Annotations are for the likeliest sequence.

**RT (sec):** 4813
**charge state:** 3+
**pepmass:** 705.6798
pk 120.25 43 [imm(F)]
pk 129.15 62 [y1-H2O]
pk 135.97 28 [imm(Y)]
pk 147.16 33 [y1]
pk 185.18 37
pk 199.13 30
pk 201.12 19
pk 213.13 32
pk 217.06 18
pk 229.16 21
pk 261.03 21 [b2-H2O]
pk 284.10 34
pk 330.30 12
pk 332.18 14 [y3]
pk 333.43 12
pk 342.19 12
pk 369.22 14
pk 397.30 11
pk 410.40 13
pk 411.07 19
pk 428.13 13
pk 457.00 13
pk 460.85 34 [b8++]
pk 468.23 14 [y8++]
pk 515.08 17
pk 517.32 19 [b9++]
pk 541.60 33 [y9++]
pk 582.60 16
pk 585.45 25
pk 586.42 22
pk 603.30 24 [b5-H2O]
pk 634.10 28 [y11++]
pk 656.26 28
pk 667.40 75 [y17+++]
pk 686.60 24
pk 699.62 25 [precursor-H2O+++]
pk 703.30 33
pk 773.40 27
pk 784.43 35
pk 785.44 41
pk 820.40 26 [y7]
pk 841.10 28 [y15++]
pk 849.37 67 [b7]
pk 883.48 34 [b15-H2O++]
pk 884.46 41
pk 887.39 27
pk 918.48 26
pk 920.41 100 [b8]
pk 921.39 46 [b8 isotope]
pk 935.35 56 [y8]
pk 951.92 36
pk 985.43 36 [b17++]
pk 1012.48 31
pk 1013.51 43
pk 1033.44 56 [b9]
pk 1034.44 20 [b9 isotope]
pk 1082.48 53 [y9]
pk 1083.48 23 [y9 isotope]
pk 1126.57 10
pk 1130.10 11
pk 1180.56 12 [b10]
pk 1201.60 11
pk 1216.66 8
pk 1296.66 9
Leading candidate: DYRDAIDALFDANRFGQK 0.99
Modifications: none
Molecular formula: C93H139N27O30
Theoretical neutral mass: 2114.0181 Da
Precursor error: -0.3 ppm
Matched intensity: 55%
Bonds covered: 9 of 17
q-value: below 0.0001
Observed mass: 2114.018 Da
Residues whose order the peaks leave open: Y2-R3, D4-D7, A12-F15, G16-Q17

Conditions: Enzyme used for proteolysis: trypsin. Spectra were recorded on Orbitrap Fusion using HCD fragmentation. Fragments were measured at unit resolution, so match them within 0.5 m/z.